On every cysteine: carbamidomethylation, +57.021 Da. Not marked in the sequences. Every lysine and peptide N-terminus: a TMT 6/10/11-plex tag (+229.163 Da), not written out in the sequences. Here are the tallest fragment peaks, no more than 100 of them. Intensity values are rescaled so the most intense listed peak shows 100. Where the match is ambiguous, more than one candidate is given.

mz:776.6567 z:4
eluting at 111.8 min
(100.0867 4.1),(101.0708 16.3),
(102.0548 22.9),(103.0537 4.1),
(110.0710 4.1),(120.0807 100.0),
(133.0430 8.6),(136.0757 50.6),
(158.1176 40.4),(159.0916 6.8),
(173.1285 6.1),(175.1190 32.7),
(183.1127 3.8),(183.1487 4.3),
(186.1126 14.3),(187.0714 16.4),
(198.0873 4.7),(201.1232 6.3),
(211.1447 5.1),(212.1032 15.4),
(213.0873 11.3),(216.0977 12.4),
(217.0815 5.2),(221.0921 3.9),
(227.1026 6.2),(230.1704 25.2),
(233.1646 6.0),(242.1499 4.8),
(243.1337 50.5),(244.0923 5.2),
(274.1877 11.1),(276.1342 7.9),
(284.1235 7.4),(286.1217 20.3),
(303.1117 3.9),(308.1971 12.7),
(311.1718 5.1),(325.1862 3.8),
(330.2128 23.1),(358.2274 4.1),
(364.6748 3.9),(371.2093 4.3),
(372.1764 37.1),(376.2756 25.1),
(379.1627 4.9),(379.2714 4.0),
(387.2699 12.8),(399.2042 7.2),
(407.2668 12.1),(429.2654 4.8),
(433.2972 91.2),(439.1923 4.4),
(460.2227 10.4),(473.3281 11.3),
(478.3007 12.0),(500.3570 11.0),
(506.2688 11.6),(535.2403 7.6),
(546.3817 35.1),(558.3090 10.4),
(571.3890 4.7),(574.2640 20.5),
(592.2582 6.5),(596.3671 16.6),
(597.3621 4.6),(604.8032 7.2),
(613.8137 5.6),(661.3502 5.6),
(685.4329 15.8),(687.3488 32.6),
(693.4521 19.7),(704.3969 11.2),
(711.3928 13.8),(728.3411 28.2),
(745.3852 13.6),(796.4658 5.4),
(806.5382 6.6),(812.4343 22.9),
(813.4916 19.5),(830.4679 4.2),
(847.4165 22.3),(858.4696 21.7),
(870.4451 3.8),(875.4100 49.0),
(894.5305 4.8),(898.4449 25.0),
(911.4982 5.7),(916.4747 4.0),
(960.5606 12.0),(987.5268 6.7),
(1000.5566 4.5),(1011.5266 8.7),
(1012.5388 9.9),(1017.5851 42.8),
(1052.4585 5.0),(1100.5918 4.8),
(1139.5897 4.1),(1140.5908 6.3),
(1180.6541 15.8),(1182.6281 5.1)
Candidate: QAEEPNLQSLVSQYFQTVTDYGK (prob. 0.99)
Molecular formula: C133[13C]8H217N31[15N]2O45 | Calculated mass: 3102.5915 Da | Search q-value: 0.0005 | Precursor neutral mass: 3102.598 Da
Labelled peaks:
immonium F	120.0807
y2	433.2972
immonium Y	136.0757
b4	687.3488
whole tag	230.1704
y1	376.2756
b6	898.4449
y5	812.4343
immonium E	102.0548
y3	596.3671
immonium Q	101.0708
y4	711.3928
b3	558.3090
y7	1012.5388
b7	1011.5266
y6	911.4982
int(SQY)	379.1627
b2	429.2654
b1	358.2274
b8	1139.5897
int(PNL)	325.1862
a6	870.4451

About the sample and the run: In terms of species, the sample is from Canis lupus. Serum proteins reduced, alkylated, acetone precipitated, trypsin digested, TMT six-plex labeled, combined with internal standard pool; nanoLC C18 120 min gradient, Q Exactive Plus DDA Top8. The sample: material: serum. Proteolysis: trypsin.